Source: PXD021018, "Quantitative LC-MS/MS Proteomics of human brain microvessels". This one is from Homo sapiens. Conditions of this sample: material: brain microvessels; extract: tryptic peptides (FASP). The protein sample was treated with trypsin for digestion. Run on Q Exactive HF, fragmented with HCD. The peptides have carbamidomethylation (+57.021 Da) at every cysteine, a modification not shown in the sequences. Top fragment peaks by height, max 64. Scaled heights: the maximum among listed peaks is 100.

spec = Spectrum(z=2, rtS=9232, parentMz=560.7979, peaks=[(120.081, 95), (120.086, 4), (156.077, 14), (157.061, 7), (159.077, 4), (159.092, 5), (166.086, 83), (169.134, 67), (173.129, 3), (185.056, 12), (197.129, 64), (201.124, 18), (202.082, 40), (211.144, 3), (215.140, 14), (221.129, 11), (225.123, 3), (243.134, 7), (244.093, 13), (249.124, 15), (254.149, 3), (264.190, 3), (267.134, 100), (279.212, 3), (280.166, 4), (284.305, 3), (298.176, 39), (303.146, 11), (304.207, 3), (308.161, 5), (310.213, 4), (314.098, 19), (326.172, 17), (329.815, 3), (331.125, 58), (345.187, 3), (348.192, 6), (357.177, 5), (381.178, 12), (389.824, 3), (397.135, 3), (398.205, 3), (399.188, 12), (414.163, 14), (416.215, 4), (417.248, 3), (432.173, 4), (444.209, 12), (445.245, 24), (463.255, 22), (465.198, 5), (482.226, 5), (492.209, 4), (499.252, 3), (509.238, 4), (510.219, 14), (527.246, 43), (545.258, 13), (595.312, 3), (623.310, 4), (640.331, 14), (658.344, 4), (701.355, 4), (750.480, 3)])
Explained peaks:
mz,ion
166.086,y1 +F
267.134,y2 +T
244.093,b3 +EGG
331.125,b4 +S
444.209,b5 +I
640.331,b7 +PV
249.124,y2-H2O
463.255,y4-H2O
159.077,a2
416.215,a5
169.134,int PV-CO
173.129,int SI-CO
197.129,int PV
201.124,int SI
202.082,int GGS
211.144,int IP
215.140,int TL
280.166,int SIP-H2O
298.176,int SIP
310.213,int IPV
120.081,immonium F
Interpretation: EGGSIPVTLTF
Assignment confidence: very strong
Matched intensity: 67%
Backbone bonds with an ion: 6 of 10
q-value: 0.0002
From protein: Cytosolic non-specific dipeptidase (CNDP2, Q96KP4)
Cleavage: one end was not made by the enzyme